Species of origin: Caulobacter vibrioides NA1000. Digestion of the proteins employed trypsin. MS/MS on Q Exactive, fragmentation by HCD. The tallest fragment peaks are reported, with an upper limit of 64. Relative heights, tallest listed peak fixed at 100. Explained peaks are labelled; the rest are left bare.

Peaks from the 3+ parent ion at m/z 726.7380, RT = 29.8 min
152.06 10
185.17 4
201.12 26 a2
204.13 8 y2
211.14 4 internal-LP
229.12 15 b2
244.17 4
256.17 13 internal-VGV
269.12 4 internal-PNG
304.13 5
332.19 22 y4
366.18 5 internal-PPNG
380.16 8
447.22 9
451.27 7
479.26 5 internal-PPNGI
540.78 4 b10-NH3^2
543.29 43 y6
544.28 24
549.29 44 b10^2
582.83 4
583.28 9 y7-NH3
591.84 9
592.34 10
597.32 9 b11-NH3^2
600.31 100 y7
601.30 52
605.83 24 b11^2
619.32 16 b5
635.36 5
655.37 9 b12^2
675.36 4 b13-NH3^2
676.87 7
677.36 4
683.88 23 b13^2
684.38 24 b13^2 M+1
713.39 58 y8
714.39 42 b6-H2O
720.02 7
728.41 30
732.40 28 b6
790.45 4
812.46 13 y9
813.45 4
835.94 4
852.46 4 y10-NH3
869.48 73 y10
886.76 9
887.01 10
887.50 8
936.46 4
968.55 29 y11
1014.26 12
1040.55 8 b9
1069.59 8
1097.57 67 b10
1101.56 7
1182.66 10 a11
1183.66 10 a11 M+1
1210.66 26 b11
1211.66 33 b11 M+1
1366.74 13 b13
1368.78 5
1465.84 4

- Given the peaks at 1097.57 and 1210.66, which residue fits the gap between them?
  gap=113.09; residue=leucine or isoleucine (L/I); residue mass=113.08

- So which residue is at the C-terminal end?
  That is lysine (K).

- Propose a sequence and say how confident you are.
  DLSFRLPPNGIVGVIGPNGAGK
Estimated probability: 0.99
Runners-up: -

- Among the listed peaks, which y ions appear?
  y2, y4, y6, y7, y8, y9, y10 and y11.

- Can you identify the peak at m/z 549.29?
  m/z 549.29 corresponds to b10^2, i.e. the first 10 residues (DLSFRLPPNG), charge 2+.

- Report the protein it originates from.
  Energy-dependent translational throttle protein EttA (ettA, A0A0H3CA59), residues 341 to 362.